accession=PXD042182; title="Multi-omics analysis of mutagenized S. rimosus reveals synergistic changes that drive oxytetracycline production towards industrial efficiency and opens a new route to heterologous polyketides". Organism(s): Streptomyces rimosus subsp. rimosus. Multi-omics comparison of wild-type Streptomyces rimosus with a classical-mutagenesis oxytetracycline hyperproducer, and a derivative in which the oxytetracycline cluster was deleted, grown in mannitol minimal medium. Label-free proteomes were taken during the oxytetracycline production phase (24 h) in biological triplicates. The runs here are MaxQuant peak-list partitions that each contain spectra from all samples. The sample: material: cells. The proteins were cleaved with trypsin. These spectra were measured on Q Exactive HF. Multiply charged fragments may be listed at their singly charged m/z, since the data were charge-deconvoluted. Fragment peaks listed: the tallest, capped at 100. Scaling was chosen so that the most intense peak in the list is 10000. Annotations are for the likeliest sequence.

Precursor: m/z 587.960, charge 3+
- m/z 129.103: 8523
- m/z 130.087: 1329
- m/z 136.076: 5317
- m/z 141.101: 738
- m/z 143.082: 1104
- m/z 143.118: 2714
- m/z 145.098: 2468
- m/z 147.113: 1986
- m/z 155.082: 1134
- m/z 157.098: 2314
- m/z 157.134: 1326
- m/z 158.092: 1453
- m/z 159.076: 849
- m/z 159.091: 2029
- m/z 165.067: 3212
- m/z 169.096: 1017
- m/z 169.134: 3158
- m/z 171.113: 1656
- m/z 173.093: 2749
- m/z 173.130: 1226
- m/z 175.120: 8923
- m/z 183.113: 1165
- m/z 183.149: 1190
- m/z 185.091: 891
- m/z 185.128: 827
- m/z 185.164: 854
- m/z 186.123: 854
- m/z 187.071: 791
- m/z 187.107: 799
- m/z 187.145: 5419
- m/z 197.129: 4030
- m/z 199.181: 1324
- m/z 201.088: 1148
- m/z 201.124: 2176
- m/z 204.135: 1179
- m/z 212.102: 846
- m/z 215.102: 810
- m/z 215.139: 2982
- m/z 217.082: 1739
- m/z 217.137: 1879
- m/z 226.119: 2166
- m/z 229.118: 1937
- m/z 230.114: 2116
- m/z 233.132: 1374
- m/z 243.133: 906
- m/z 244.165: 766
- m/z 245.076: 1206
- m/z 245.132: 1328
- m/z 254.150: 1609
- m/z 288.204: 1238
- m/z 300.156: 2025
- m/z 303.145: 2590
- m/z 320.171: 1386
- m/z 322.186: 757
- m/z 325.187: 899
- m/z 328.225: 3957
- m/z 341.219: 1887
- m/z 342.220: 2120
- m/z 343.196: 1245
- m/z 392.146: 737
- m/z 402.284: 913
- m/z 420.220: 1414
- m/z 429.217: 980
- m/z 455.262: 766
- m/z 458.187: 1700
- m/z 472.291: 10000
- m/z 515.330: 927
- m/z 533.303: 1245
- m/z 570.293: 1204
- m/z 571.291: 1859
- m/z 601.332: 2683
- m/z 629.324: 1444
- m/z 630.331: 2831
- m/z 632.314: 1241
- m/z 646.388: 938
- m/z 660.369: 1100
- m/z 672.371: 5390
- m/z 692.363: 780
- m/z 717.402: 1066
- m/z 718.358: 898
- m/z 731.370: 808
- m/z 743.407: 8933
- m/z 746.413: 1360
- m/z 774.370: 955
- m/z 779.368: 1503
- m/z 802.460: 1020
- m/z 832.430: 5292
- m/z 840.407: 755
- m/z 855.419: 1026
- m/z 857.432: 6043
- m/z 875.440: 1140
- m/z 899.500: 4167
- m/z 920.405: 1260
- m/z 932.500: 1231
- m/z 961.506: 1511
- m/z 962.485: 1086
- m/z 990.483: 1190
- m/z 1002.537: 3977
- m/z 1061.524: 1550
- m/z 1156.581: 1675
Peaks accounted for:
y1 +R: 175.120
y2 +L: 288.204
y4 +PS: 472.291
y5 +E: 601.332
y6 +A: 672.371
y7 +A: 743.407
y9 +GV: 899.500
b2 +GV: 157.098
b9: 920.405
y1-17: 158.092
y4-17: 455.262
b3-18: 226.119
a2: 129.103
internal EFD: 392.146
Candidate peptides: {"GVSEFDEVGVAAEPSLR": "high"}
Modified residues: none
Formula: C76H120N20O28
Calculated monoisotopic mass: 1760.8581 Da
Share of listed intensity explained: 29%
Bond coverage: 9 of 16
Stretches of unproven order: G1-V2, S3-V8, P14-S15